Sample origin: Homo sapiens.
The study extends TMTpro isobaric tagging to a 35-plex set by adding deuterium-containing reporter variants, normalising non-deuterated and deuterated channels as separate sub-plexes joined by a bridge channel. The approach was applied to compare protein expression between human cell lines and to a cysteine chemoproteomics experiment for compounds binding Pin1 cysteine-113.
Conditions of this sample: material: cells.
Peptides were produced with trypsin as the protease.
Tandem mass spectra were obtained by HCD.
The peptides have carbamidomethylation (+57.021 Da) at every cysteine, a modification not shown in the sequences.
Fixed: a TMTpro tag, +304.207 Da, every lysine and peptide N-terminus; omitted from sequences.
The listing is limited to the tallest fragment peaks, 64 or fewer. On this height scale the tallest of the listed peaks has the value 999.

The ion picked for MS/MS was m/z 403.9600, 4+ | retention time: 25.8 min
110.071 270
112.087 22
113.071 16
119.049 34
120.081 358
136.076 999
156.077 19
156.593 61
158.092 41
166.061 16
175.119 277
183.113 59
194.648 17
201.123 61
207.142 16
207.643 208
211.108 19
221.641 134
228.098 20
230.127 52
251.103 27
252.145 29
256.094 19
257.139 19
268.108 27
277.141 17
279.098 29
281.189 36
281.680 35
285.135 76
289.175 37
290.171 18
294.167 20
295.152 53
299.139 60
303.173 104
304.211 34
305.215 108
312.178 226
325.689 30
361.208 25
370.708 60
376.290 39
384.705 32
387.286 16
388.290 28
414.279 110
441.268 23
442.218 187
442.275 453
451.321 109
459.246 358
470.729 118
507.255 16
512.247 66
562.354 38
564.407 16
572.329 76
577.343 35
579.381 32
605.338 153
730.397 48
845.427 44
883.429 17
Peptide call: HYYDGTIFHR
Est. probability: 99%
Other candidates: none
Modified residues: only the fixed ones
Molecular formula: C69[13C]7H106N18[15N]2O19
Mass error: -0.6 ppm
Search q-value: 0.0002
From protein: RING-type E3 ubiquitin-protein ligase PPIL2 (PPIL2, Q13356)
Protein positions: 314-323
Protein's organism: Homo sapiens
Neutral mass: 1611.811 Da
Residues the ladder does not order: none
Fragment annotation: 175.119 (y1), 312.178 (y2), 156.593 (y2++), 459.246 (y3), 230.127 (y3++), 572.329 (y4), 730.397 (y6), 845.427 (y7), 442.275 (b1), 221.641 (b1++), 605.338 (b2), 303.173 (b2++), 384.705 (b3++), 883.429 (b4), 442.218 (b4++), 470.729 (b5++), 158.092 (y1-NH3), 295.152 (y2-NH3), 294.167 (b2-H2O++), 512.247 (b6-H2O++), 414.279 (a1), 577.343 (a2), 251.103 (internal-YD-CO), 257.139 (internal-FH-CO), 279.098 (internal-YD), 285.135 (internal-FH), 110.071 (H immonium), 112.087 (R-NH3 immonium), 120.081 (F immonium), 136.076 (Y immonium), 305.215 (intact tag)